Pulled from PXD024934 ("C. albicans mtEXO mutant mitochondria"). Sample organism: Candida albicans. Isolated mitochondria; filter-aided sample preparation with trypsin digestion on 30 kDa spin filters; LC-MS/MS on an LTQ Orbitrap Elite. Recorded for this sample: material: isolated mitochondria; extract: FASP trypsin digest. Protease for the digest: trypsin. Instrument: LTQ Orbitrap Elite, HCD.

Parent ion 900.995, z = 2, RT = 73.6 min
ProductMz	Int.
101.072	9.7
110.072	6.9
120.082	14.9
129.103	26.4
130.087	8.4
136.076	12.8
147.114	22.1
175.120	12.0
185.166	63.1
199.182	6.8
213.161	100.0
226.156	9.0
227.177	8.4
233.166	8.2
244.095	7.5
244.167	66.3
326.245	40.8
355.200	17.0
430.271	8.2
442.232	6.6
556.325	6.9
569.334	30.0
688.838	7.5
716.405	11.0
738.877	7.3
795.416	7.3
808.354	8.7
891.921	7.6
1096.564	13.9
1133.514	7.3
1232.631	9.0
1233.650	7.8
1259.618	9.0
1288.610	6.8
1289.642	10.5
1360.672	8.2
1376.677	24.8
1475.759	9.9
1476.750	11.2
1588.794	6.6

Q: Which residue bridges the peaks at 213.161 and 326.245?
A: The spacing comes out at 113.084. That corresponds to leucine or isoleucine (L/I), residue mass 113.084.

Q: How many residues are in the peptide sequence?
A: Its length is 16 residues.

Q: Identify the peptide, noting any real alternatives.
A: VIIVSSDNEKFPVEPK [very strong]

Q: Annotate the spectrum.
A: 120.082 -> imm. F | 129.103 -> y1-H2O | 130.087 -> y1-NH3 | 147.114 -> y1 | 185.166 -> a2 | 199.182 -> internal-II-CO | 213.161 -> b2 | 226.156 -> y2-H2O | 227.177 -> internal-II | 244.095 -> internal-NE | 244.167 -> y2 | 326.245 -> b3 | 355.200 -> y3-H2O | 569.334 -> y5 | 688.838 -> y12(2+) | 716.405 -> y6 | 1289.642 -> y11 | 1376.677 -> y12 | 1475.759 -> y13 | 1476.750 -> y13 13C